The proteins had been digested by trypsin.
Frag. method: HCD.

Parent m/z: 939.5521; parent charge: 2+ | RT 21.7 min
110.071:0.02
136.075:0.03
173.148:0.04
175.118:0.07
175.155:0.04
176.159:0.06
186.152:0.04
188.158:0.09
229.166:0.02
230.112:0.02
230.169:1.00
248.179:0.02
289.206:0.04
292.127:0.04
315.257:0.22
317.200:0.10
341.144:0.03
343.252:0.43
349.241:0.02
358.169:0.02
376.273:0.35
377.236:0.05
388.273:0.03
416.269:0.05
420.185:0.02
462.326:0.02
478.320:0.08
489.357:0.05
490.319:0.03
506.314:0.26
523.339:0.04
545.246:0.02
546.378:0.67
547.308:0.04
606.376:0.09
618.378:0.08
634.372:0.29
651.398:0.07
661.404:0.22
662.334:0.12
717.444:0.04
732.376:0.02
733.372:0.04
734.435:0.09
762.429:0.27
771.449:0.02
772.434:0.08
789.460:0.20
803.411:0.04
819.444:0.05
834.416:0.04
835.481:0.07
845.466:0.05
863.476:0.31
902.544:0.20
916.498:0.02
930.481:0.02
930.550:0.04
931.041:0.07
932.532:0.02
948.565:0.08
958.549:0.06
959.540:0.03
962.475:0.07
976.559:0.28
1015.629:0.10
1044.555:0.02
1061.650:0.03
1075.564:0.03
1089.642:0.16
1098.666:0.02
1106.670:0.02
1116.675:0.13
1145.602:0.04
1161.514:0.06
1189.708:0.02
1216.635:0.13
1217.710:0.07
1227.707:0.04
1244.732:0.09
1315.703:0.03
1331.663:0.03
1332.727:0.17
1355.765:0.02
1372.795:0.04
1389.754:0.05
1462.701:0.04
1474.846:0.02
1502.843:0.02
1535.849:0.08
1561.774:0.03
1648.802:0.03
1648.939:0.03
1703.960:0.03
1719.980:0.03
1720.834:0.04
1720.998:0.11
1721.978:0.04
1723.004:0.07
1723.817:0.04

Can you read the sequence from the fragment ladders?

With m/z 939.5521 and charge 2+, the precursor has a neutral mass of 1877.090 Da.

The y series is read from the C-terminus and starts from water plus a proton (19.018):
y1 376.273: +357.255 = K(+229.16)
y2 489.357: +113.084 = L/I
y3 546.378: +57.021 = G
y4 661.404: +115.026 = D
y5 789.460: +128.056 = Q
y6 902.544: +113.084 = L/I
y7 1015.629: +113.085 = L/I
y8 1116.675: +101.046 = T
y9 1244.732: +128.057 = Q
y10 1372.795: +128.063 = Q
y11 1535.849: +163.054 = Y
Last y ion to MH+: 342.25 = L/I with the terminal +229.16

b ladder as read from the N-terminus, with a proton (1.007) as the base:
b1 343.252: +342.245 = L/I with the terminal +229.16
b2 506.314: +163.062 = Y
b3 634.372: +128.058 = Q
b4 762.429: +128.057 = Q
b5 863.476: +101.047 = T
b6 976.559: +113.083 = L/I
b7 1089.642: +113.083 = L/I
b8 1217.710: +128.068 = Q
b9 1332.727: +115.017 = D
b10 1389.754: +57.027 = G
b11 1502.843: +113.089 = L/I
Last b ion to MH+ minus water: 357.24 = K(+229.16)

With a calculated mass of 1877.103 Da, (+229.16)-LYQQTLLQDGLK(+229.16) is the matched peptide. Telling L from I takes more than these masses.

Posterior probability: 0.99
Labelled peaks: 136.08 is Y immonium, 230.11 is int. QT, 230.17 is cleaved tag, 292.13 is int. YQ, 315.26 is a1, 343.25 is b1, 358.17 is int. QQT, 376.27 is y1, 420.19 is int. YQQ, 478.32 is a2, 489.36 is y2, 506.31 is b2, 546.38 is y3, 606.38 is a3, 634.37 is b3, 661.40 is y4, 734.44 is a4, 762.43 is b4, 771.45 is y5-H2O, 772.43 is y5-NH3, 789.46 is y5, 835.48 is a5, 845.47 is b5-H2O, 863.48 is b5, 902.54 is y6, 930.55 is p-H2O²⁺, 931.04 is p-NH3²⁺, 948.57 is a6, 958.55 is b6-H2O, 959.54 is b6-NH3, 976.56 is b6, 1015.63 is y7, 1061.65 is a7, 1089.64 is b7, 1098.67 is y8-H2O, 1116.68 is y8, 1189.71 is a8, 1217.71 is b8, 1227.71 is y9-NH3, 1244.73 is y9, 1315.70 is b9-NH3, 1332.73 is b9, 1355.77 is y10-NH3, 1372.80 is y10, 1389.75 is b10, 1474.85 is a11, 1502.84 is b11, 1535.85 is y11